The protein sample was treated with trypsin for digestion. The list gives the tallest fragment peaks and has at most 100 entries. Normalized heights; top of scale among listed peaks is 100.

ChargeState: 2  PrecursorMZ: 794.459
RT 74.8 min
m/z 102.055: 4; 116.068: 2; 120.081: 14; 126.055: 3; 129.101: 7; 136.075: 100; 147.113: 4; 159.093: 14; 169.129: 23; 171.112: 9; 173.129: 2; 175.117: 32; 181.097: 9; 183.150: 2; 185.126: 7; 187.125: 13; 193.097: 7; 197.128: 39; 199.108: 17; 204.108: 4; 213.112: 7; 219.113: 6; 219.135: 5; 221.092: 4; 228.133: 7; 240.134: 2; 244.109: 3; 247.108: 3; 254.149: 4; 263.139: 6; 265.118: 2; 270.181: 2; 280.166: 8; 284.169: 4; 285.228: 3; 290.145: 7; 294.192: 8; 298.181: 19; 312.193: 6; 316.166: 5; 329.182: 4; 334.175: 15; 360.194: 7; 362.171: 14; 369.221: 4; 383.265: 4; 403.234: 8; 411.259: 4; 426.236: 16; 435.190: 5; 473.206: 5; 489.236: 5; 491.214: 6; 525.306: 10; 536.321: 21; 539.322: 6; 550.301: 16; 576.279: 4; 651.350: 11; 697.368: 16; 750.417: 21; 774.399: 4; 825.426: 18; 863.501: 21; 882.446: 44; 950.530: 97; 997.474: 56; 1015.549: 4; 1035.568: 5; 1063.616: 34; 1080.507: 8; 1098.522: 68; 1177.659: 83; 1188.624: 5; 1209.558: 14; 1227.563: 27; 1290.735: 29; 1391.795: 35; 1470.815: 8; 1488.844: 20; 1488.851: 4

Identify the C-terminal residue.
R = arginine.

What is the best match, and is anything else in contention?
1. VPTINISLVDLTFR (very high, 99%)

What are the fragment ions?
120.081 Imm-F, 171.112 int(PT-CO), 175.117 y1, 181.097 int(PT-H2O), 197.128 b2, 199.108 int(PT), 228.133 int(IN), 270.181 a3, 280.166 b3-H2O, 298.181 b3, 312.193 int(PTI), 329.182 int(TIN), 383.265 a4, 411.259 b4, 426.236 int(PTIN), 525.306 b5, 536.321 y4, 539.322 int(PTINI), 651.350 y5, 750.417 y6, 863.501 y7, 950.530 y8, 1035.568 b10-NH3, 1063.616 y9, 1177.659 y10, 1290.735 y11, 1391.795 y12, 1470.815 y13-H2O, 1488.844 y13

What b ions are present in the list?
b2, b3, b4 and b5.

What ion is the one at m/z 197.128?
The ion observed at m/z 197.128 is b2. It represents the first 2 residues (VP), charge 1+.